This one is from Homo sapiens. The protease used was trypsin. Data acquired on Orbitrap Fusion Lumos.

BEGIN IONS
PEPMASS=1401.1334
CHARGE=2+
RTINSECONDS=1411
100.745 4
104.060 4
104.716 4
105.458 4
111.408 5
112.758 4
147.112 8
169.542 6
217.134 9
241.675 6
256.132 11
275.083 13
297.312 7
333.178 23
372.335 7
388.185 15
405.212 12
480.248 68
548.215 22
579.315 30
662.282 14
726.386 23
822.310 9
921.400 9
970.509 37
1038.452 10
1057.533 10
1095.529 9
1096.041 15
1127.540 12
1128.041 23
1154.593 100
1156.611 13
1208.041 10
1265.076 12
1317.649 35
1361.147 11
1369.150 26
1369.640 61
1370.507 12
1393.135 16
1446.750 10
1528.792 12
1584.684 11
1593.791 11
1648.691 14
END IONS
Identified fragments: y1 (147.11), b3-H2O (256.13), internal NC(cam) (275.08), y3 (333.18), b4 (388.19), y4 (480.25), b5 (548.22), y5 (579.32), internal PFSSQD (662.28), y6 (726.39), y8 (970.51), b18²⁺ (1038.45), y9 (1057.53), y19-CH4SO²⁺ (1095.53), y19²⁺ (1127.54), y19²⁺ 13C (1128.04), y10 (1154.59), y11 (1317.65), y13-CH4SO (1528.79)
Candidates, best first:
  SSVNC(cam)PFSSQDM(ox)KYPSPFFVFGEK: 0.90
Explained intensity: 60% | Backbone bonds with an ion: 11 of 23 | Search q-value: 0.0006 | Order not shown by the fragments: S1-N4, P6-K13, P17-F18, G22-E23